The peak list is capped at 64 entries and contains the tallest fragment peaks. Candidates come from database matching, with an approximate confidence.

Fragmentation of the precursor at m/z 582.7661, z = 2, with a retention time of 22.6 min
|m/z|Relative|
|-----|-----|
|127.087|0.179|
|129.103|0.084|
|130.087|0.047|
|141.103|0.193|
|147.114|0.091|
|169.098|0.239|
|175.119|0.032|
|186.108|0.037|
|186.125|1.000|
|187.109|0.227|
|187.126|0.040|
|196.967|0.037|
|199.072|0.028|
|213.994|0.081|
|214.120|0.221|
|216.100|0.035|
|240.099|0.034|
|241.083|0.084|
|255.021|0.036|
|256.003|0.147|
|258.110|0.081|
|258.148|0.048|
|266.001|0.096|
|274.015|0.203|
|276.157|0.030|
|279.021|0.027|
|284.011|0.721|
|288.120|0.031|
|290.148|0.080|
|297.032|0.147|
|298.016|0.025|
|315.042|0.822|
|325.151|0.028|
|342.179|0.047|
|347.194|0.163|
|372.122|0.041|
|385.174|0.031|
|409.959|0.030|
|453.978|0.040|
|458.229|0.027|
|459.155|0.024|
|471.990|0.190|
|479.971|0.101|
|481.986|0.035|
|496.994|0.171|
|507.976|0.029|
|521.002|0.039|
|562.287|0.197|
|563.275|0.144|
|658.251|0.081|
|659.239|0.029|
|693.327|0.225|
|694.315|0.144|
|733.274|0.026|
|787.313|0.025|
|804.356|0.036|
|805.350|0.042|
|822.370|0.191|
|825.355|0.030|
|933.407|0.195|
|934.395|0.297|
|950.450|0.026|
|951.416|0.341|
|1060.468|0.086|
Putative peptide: NVQ(deam)EMSQAEK (high); alternatively NVQEMSQ(deam)AEK (very low)
Mods: deamidation on Q3 | Calculated mass: 1163.5129 Da | Intensity explained: 40% | Cleavages seen: 7 of 9 | Organism: Homo sapiens | Measured neutral mass: 1163.518 Da | Residues whose order the peaks leave open: N1-V2, S6-Q7
Marked peaks (top candidate): 186.125 (a2) | 951.416 (y8) | 934.395 (y8-NH3) | 693.327 (y6) | 214.120 (b2) | 562.287 (y5) | 933.407 (y8-H2O) | 822.370 (y7) | 347.194 (y3) | 147.114 (y1) | 129.103 (y1-H2O) | 258.148 (y2-H2O) | 130.087 (y1-NH3) | 805.350 (y7-NH3) | 187.126 (a2 iso1) | 804.356 (y7-H2O) | 276.157 (y2) | 325.151 (b3-H2O) | 458.229 (y4-NH3)

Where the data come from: The sample under study is from Homo sapiens. Enzymatic digestion was performed using trypsin. Ion dissociation was performed by HCD.